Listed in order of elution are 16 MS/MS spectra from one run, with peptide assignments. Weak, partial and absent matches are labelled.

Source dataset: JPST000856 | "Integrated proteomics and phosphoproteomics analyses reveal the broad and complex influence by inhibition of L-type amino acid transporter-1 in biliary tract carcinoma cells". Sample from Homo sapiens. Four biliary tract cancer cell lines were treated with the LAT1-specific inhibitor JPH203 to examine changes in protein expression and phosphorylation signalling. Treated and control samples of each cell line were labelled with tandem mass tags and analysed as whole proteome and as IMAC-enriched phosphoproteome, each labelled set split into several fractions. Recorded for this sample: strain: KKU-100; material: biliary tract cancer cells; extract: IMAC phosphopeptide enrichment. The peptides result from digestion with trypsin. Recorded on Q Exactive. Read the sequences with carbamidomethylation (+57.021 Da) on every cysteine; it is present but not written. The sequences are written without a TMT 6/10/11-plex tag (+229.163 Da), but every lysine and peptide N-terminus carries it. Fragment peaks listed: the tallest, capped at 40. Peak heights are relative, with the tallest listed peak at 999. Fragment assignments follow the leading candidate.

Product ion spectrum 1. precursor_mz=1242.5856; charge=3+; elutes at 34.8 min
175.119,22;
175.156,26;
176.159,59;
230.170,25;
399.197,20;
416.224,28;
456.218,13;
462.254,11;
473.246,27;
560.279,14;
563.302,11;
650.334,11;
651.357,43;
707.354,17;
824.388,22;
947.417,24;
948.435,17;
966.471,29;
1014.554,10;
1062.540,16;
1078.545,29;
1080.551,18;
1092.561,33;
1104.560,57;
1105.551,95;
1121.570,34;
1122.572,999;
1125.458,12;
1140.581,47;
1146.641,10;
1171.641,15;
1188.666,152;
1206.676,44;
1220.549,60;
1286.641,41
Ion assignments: no ion series assigned
Putative peptide: none found

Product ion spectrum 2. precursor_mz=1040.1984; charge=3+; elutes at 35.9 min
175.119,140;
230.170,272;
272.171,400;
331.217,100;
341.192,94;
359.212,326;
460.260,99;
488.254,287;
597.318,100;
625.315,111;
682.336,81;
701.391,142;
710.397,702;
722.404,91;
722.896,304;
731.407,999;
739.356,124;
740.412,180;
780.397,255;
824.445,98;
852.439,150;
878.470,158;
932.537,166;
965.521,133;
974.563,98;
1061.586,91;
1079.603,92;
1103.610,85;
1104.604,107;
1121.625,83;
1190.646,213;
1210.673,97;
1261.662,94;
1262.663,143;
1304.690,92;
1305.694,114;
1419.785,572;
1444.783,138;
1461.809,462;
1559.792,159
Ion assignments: 175.119 is y1; 230.170 is cleaved tag; 331.217 is b1; 460.260 is b6-H2O++; 722.404 is y10-H2O++; 722.896 is y10-NH3++; 731.407 is y10++; 1103.610 is y7; 1104.604 is y7 isotope; 1305.694 is y9; 1444.783 is y10-NH3; 1461.809 is y10; 1559.792 is precursor++
Putative peptide: TPLHCVM[+15.9949]EVDTERAMLEKEAER
Est. probability: 0.40
Lower-ranked matches: none in contention

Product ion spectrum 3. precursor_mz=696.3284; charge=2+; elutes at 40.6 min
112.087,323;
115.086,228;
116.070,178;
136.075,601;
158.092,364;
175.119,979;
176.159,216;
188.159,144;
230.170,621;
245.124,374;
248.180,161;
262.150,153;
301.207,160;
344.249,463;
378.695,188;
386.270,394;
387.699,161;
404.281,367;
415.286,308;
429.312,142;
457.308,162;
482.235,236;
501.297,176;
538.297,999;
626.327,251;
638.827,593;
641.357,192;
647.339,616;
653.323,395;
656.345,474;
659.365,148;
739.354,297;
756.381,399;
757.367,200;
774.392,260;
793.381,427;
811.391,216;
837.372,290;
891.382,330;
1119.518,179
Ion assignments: 112.087 is imm R-NH3; 136.075 is imm Y; 158.092 is y1-NH3; 175.119 is y1; 230.170 is cleaved tag; 245.124 is y2-NH3; 262.150 is y2; 301.207 is b1; 378.695 is b5-H3PO4++; 429.312 is a2; 457.308 is b2; 538.297 is y4; 641.357 is b4-H3PO4; 647.339 is precursor-H3PO4++; 653.323 is y5; 756.381 is b5-H3PO4; 837.372 is y7-H3PO4
Putative peptide: ARS[+79.9663]DDYLSR
Est. probability: 0.99
Lower-ranked matches: none in contention

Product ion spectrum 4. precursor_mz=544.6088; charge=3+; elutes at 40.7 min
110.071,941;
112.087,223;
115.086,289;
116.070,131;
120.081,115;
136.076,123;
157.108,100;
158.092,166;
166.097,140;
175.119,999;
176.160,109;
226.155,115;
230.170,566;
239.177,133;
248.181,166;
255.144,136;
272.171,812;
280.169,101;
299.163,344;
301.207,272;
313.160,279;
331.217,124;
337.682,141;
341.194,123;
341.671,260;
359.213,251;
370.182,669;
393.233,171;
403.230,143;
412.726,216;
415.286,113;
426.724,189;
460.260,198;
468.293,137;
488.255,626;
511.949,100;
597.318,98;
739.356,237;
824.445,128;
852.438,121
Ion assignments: 112.087 is imm R-NH3; 136.076 is imm Y; 157.108 is y1-H2O; 158.092 is y1-NH3; 175.119 is y1; 230.170 is cleaved tag; 280.169 is y4++; 337.682 is y5++; 393.233 is b1; 403.230 is y3; 488.255 is b6-H3PO4++; 511.949 is precursor-H3PO4+++
Putative peptide: YLRT[+79.9663]DDRVER
Est. probability: 0.80
Lower-ranked matches: none in contention

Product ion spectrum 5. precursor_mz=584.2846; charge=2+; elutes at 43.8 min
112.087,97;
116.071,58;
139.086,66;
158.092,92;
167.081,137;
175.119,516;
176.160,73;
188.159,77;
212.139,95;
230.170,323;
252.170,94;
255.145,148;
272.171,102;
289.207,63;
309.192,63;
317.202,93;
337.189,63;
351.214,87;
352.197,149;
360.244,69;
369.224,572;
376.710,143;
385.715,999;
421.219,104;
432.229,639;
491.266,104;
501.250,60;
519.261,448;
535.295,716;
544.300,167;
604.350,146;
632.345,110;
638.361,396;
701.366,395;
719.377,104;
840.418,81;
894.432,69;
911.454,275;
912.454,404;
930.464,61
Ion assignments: 112.087 is imm R-NH3; 158.092 is y1-NH3; 175.119 is y1; 230.170 is cleaved tag; 255.145 is y2-NH3; 272.171 is y2; 289.207 is a1; 317.202 is b1; 351.214 is y3-H2O; 352.197 is y3-NH3; 369.224 is y3; 432.229 is b2; 491.266 is a3; 501.250 is b3-H2O; 519.261 is b3; 535.295 is precursor-H3PO4++; 604.350 is a4; 632.345 is b4; 638.361 is y6-H3PO4; 701.366 is b5-H3PO4
Putative peptide: SDSLS[+79.9663]PPR
Est. probability: 0.99
Lower-ranked matches: none in contention

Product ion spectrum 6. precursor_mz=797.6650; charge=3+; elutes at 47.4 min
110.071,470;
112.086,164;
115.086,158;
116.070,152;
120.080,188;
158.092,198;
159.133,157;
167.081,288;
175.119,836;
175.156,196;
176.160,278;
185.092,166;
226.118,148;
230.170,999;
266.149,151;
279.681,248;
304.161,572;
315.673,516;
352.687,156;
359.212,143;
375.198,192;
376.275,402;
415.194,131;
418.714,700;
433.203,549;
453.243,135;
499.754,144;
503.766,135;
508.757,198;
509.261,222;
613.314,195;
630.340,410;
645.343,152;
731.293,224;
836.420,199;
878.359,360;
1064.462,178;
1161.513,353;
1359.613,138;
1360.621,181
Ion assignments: 110.071 is imm H; 112.086 is imm R-NH3; 120.080 is imm F; 158.092 is y1-NH3; 167.081 is int PS-H2O; 175.119 is y1; 185.092 is int PS; 230.170 is cleaved tag; 304.161 is y2; 315.673 is b3++; 359.212 is b1; 375.198 is b4-H2O++; 415.194 is y3-H2O; 418.714 is b5-H3PO4++; 433.203 is y3; 613.314 is b3-NH3; 630.340 is b3; 731.293 is y6-H3PO4; 836.420 is b5-H3PO4; 878.359 is y7-H3PO4; 1064.462 is y9-H3PO4; 1161.513 is y10-H3PO4; 1359.613 is y12-H3PO4; 1360.621 is y12-H3PO4 isotope
Putative peptide: ERDHS[+79.9663]PTPSVFNS[+79.9663]DEER
Est. probability: 0.99
Lower-ranked matches: none in contention

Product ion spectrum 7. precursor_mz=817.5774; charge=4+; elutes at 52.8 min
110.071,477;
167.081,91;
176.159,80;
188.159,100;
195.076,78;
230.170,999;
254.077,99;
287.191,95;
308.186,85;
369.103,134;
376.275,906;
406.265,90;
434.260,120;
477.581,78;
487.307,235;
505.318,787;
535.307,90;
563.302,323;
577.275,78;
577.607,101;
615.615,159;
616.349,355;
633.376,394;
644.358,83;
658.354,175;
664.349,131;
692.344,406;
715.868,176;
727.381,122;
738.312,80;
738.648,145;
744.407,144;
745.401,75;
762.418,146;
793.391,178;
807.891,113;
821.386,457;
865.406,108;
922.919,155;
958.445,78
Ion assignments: no ion series assigned
Putative peptide: no peptide assigned

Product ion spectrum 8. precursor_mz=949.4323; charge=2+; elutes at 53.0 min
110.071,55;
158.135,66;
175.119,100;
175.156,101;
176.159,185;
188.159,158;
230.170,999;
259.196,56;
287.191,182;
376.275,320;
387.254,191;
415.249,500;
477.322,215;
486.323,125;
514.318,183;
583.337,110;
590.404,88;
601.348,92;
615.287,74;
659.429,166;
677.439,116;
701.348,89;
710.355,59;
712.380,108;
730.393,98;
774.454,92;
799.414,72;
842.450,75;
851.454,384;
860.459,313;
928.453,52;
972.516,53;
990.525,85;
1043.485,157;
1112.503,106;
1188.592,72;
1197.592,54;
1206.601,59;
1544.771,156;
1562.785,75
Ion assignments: 230.170 is cleaved tag; 259.196 is a1; 287.191 is b1; 376.275 is y1; 387.254 is a2; 415.249 is b2; 477.322 is y2; 486.323 is a3; 514.318 is b3; 583.337 is b4-H2O; 590.404 is y3; 601.348 is b4; 659.429 is y4-H3PO4; 712.380 is b5-H2O; 730.393 is b5; 774.454 is y5-H3PO4; 799.414 is b6-H3PO4; 928.453 is b7-H3PO4; 1043.485 is b8-H3PO4
Putative peptide: GQVSES[+79.9663]EDS[+79.9663]ITK
Est. probability: 0.95
Lower-ranked matches: none in contention

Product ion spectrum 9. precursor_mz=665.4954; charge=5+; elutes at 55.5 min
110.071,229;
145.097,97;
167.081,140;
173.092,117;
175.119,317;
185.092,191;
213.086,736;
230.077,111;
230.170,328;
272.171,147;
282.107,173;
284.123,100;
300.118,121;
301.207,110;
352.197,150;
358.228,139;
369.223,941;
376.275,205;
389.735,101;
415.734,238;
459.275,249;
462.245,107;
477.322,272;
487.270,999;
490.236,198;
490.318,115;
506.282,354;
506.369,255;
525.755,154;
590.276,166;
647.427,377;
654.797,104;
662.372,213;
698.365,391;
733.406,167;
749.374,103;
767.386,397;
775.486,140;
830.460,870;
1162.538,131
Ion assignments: 110.071 is imm H; 145.097 is int TA-CO; 167.081 is int SP-H2O; 173.092 is int TA; 175.119 is y1; 185.092 is int SP; 213.086 is int PD; 230.170 is cleaved tag; 272.171 is y2; 282.107 is int SPD-H2O; 284.123 is int GEP; 300.118 is int SPD; 301.207 is b1; 352.197 is y3-NH3; 358.228 is b2; 369.223 is y3; 415.734 is y8++; 459.275 is a3; 462.245 is int PAGVH; 487.270 is b3; 506.282 is y4; 662.372 is y6; 698.365 is b5; 733.406 is y7; 767.386 is b6-H3PO4; 830.460 is y8; 1162.538 is y11
Putative peptide: AGEPNS[+79.9663]PDAEEANSPDVTAGCDPAGVHPPR
Est. probability: 0.90
Lower-ranked matches: none in contention

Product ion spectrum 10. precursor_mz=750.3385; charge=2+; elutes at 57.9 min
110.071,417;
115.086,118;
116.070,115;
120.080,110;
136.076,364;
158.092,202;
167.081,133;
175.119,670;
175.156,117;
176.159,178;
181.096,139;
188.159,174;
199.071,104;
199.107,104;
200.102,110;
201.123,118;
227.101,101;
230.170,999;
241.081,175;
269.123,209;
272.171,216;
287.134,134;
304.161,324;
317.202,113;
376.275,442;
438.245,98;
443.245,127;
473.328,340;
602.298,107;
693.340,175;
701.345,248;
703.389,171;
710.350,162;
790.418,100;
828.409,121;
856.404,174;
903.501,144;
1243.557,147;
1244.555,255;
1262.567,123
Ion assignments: 136.076 is imm Y; 158.092 is y1-NH3; 175.119 is y1; 230.170 is cleaved tag; 287.134 is y2-NH3; 304.161 is y2; 317.202 is b1; 443.245 is b3-H3PO4; 693.340 is b5-H3PO4; 701.345 is precursor-H3PO4++; 856.404 is b6-H3PO4
Putative peptide: SGS[+79.9663]YSYLEER
Est. probability: 0.70
Lower-ranked matches: SGSYS[+79.9663]YLEER, 0.20
These differ only in where the modification sits.

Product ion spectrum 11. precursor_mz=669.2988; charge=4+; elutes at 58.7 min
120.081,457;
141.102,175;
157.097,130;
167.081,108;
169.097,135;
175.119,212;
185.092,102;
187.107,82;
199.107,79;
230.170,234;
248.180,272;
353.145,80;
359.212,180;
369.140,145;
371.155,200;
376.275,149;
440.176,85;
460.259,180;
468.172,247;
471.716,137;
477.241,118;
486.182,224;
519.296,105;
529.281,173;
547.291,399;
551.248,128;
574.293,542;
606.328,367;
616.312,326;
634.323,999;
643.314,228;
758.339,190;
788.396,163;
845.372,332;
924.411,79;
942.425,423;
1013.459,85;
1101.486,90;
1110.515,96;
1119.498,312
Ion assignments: 120.081 is imm F; 141.102 is int PA-CO; 157.097 is int SP-CO; 167.081 is int SP-H2O; 169.097 is int PA; 175.119 is y1; 185.092 is int SP; 199.107 is int TP; 230.170 is cleaved tag; 359.212 is b1; 371.155 is int PGTD; 460.259 is b2; 471.716 is y9-H3PO4++; 477.241 is y4; 486.182 is int PGTDD; 519.296 is a3; 529.281 is b3-H2O; 547.291 is b3; 574.293 is y5; 606.328 is a4; 616.312 is b4-H2O; 634.323 is b4; 643.314 is y6-H3PO4; 758.339 is y7-H3PO4; 788.396 is b6; 845.372 is y8-H3PO4; 942.425 is y9-H3PO4; 1013.459 is y10-H3PO4; 1101.486 is b9-H2O; 1110.515 is y11-H3PO4; 1119.498 is b9
Putative peptide: ETSSPGTDDVFTPAPSDS[+79.9663]PSSQR
Est. probability: 0.99
Lower-ranked matches: none in contention

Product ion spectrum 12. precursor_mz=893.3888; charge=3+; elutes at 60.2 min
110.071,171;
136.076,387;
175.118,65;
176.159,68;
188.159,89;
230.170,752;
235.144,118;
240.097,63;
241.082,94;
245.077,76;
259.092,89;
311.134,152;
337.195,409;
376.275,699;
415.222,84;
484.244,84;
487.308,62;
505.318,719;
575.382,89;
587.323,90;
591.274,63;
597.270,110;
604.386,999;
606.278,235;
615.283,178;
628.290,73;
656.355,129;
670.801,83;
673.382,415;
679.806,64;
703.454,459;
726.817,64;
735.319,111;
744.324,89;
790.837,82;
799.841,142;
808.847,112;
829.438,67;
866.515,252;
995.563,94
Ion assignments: 136.076 is imm Y; 230.170 is cleaved tag; 241.082 is int EE-H2O; 245.077 is int ED; 259.092 is int EE; 337.195 is b4++; 376.275 is y1; 415.222 is b6-H3PO4++; 487.308 is y2-H2O; 505.318 is y2; 604.386 is y3; 656.355 is b4-NH3; 673.382 is b4; 703.454 is y4; 829.438 is b6-H3PO4; 866.515 is y5; 995.563 is y6
Putative peptide: RTADSS[+79.9663]S[+79.9663]SEDEEEYVVEK
Est. probability: 0.35
Lower-ranked matches: RTADSS[+79.9663]SS[+79.9663]EDEEEYVVEK, 0.35; RTADS[+79.9663]SSS[+79.9663]EDEEEYVVEK, 0.05; RTADS[+79.9663]SS[+79.9663]SEDEEEYVVEK, 0.05
These differ only in where the modification sits.

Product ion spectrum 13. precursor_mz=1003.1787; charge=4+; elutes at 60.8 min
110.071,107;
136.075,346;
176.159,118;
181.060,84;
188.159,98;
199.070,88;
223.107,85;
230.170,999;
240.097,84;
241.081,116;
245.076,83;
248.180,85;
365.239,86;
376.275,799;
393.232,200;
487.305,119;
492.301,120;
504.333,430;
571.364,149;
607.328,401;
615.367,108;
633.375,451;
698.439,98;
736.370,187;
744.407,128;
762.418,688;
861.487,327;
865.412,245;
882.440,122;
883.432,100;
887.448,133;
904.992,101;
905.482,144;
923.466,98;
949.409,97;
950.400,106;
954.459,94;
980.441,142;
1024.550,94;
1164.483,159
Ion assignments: no ion series assigned
Putative peptide: none found

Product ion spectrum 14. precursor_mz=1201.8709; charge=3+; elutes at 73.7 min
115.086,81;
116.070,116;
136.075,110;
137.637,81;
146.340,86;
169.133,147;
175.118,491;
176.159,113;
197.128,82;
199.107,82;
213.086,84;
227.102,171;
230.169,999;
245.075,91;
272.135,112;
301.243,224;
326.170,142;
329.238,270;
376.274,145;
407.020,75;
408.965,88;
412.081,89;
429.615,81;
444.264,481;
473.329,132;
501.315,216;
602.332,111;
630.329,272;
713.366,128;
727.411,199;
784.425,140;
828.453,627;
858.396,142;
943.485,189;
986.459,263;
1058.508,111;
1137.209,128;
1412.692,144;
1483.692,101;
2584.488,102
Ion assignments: 169.133 is int PV-CO; 175.118 is y1; 197.128 is int PV; 199.107 is int TP; 227.102 is int PE; 230.169 is cleaved tag; 272.135 is y2-NH3; 301.243 is a1; 326.170 is int PEV; 329.238 is b1; 444.264 is b2; 501.315 is y4; 602.332 is a4; 630.329 is b4; 713.366 is b5-H3PO4; 727.411 is y6; 828.453 is y7; 943.485 is y8; 986.459 is b8-H3PO4; 1058.508 is y9; 1412.692 is y13
Putative peptide: VDGET[+79.9663]ASDSESRAES[+79.9663]APLPVSADDTPEVLNR
Est. probability: 0.20
Lower-ranked matches: VDGETAS[+79.9663]DSESRAES[+79.9663]APLPVSADDTPEVLNR, 0.15; VDGET[+79.9663]ASDSES[+79.9663]RAESAPLPVSADDTPEVLNR, 0.10; VDGETAS[+79.9663]DSES[+79.9663]RAESAPLPVSADDTPEVLNR, 0.10
These differ only in where the modification sits.

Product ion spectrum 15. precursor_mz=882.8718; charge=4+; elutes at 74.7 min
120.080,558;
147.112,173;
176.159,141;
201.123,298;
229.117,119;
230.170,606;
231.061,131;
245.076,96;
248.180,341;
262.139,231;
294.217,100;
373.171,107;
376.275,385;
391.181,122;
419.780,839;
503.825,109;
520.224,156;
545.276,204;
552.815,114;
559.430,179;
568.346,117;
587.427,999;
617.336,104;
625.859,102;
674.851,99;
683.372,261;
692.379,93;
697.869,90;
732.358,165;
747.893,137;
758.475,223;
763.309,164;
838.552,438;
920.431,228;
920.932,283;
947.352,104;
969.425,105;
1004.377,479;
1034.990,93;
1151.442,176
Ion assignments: no ion series assigned
Putative peptide: none found

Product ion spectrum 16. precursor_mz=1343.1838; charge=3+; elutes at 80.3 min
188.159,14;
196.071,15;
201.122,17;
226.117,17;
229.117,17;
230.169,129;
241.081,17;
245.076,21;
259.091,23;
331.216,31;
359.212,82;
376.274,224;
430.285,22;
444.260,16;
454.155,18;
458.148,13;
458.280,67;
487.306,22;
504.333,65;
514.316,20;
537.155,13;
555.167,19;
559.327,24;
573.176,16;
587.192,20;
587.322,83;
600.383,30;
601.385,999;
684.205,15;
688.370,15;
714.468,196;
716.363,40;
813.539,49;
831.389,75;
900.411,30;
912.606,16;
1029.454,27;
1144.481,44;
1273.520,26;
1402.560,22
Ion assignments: no ion series assigned
Putative peptide: no reliable match